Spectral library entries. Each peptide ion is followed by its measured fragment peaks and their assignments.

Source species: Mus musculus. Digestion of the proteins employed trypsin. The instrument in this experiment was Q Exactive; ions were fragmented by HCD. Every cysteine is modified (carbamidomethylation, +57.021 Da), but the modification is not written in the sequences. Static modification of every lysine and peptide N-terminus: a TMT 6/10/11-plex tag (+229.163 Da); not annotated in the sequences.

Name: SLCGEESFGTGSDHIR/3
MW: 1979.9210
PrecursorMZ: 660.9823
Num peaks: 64
102.056 29 imm(E)
103.055 7
110.072 16 imm(H)
113.071 3
120.081 100 imm(F)
133.043 4 imm(C(cam))
141.066 4 GT-H2O internal
158.093 3 y1-NH3
158.118 7
159.077 10 GT internal
170.045 9
175.119 29 y1
181.061 5
187.072 22 GE internal
191.093 5
199.072 10
207.113 19
223.156 5 HI-CO internal
230.171 42 cleaved tag
241.082 6
250.158 7
251.151 4 HI internal
271.202 4
278.669 6
281.077 5
288.204 10 y2
298.103 5
317.203 20 b1
342.675 6 y6²⁺
343.255 4
376.276 12
384.194 5 y7-H2O²⁺
393.199 4 y7²⁺
402.291 7 a2
412.705 4 y8-H2O²⁺
425.262 50 y3
430.287 23 b2
447.314 9
488.757 13
499.309 13
540.289 4 y4
561.354 4
562.320 10 a3
586.341 7
590.318 43 b3
620.374 11
627.321 7 y5
629.378 4
643.391 9
647.339 26 b4
684.343 23 y6
748.387 15 a5
776.382 36 b5
785.389 10 y7
786.403 4
824.404 10 y8-H2O
842.412 30 y8
877.428 6 a6
905.425 18 b6
964.459 4 a7
974.445 14 b7-H2O
989.485 6 y9
992.456 9 b7
1004.500 4
Confidence: 90%
Also possible: SLCGEESFGTGSDHLR (confidence 5%)

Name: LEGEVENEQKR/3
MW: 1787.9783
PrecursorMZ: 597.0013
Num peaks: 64
102.055 11 imm(E)
158.093 4 y1-NH3
158.118 10
159.134 4
173.150 5
175.119 26 y1
175.157 5
176.160 7
186.076 4
186.153 6
187.072 4
188.128 6
188.160 11
226.082 4
230.170 100 cleaved tag
273.213 4
289.161 4
301.207 5
313.244 4
315.260 12 a1
330.722 10 y3²⁺
343.255 16 b1
359.213 8
376.275 9
402.248 4
430.250 8
443.750 5 y5-NH3²⁺
444.301 5 a2
452.265 19 y5²⁺
463.308 5
472.297 16 b2
515.352 4 y2-NH3
529.319 10 b3
565.307 3
566.318 8 y7²⁺
566.821 9 y7²⁺ M+1
588.352 3
591.327 4 prec-NH3³⁺
592.369 3
630.367 9 a4
643.408 5 y3-NH3
658.362 39 b4
664.391 4
715.367 3 y10-NH3²⁺
723.874 7 y10²⁺
724.374 8 y10²⁺ M+1
757.429 12 b5
763.460 4
780.412 4
807.922 8
808.426 10
815.934 5
816.434 16
816.935 23
817.438 27
886.477 9 b6
963.539 4
1000.515 4 b7
1001.511 4 b7 M+1
1034.577 8
1035.577 11
1037.582 15
1474.739 4
1478.752 3
Confidence: 99%